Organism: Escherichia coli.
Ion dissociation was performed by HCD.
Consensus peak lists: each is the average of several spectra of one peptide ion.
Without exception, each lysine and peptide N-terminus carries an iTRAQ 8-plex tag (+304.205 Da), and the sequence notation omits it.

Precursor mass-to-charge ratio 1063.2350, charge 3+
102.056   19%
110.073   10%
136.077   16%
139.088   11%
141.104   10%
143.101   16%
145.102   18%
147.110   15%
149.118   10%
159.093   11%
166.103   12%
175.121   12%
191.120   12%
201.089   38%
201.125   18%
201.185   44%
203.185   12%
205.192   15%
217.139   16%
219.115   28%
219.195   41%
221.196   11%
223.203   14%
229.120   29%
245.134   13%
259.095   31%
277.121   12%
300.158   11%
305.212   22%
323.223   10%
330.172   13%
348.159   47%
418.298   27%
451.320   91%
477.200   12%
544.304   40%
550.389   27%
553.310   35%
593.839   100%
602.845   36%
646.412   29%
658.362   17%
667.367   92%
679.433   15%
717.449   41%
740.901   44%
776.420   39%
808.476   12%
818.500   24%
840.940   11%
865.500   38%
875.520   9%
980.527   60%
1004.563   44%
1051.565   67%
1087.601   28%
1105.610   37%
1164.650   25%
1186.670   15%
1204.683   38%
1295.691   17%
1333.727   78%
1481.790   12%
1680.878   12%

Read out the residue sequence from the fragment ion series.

For precursor m/z 1063.2350 and charge 3+: neutral mass 3186.683 Da.

Here is the y series, read from the C-terminus and starting from water plus a proton (19.018):
y1 451.320: +432.302 = K(+304.21)
y2 550.389: +99.069 = V
y3 679.433: +129.044 = E
y4 808.476: +129.043 = E
y5 865.500: +57.024 = G
y6 980.527: +115.027 = tentatively D
y7 1051.565: +71.038 = A
y8 1164.650: +113.085 = L/I
y9 1295.691: +131.041 = M
Intact peptide (MH+) less the final y ion: 1892.00 = an unassigned stretch

The b ladder begins at 1.007 (a proton) and is read from the N-terminus:
b1 418.298: +417.291 = L/I with the terminal +304.21
b3 646.412: +228.114 = a gap (could be D + L/I, or E + V, in either order)
b4 717.449: +71.037 = A
b5 818.500: +101.051 = T
b6 875.520: +57.020 = G
b7 1004.563: +129.043 = E
b8 1105.610: +101.047 = T
b9 1204.683: +99.073 = V
b10 1333.727: +129.044 = E
b? 1680.878: +347.151 = an unassigned stretch

From b 1680.878, y 1295.691 and the neutral mass: 212.13 = an unassigned stretch

Together the steps give L<gap 228.114>ATGETVE<gap 347.151><gap 212.13>MLA<gap 115.027>GEEVK, with each open stretch written as its mass. Any L could be I.

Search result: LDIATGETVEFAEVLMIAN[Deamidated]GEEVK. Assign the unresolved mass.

- DI: calculated 228.111, observed 228.114
- FAE: calculated 347.148, observed 347.151
- VL: calculated 212.152, observed 212.13
- N[Deamidated]: calculated 115.027, observed 115.027
Its calculated mass is 3186.683 Da, and the precursor gives 3186.683.

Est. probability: 0.99
Identified fragments: {"E immonium": 102.06, "int(FA-CO)": 191.12, "int(AE)": 201.09, "int(TV)": 201.13, "int(LM-CO)": 217.14, "int(FA)": 219.12, "int(DI)": 229.12, "int(LM)": 245.13, "int(EE)": 259.10, "int(EF)": 277.12, "int(DIA)": 300.16, "intact tag": 305.21, "int(ETV)": 330.17, "int(EFA)": 348.16, "b1": 418.30, "y1": 451.32, "int(EFAE)": 477.20, "y2": 550.39, "b3": 646.41, "y3": 679.43, "b4": 717.45, "y4": 808.48, "b5": 818.50, "y5": 865.50, "b6": 875.52, "y6": 980.53, "b7": 1004.56, "y7": 1051.57, "b8-H2O": 1087.60, "b8": 1105.61, "y8": 1164.65, "b9-H2O": 1186.67, "b9": 1204.68, "y9": 1295.69, "b10": 1333.73, "b13": 1680.88}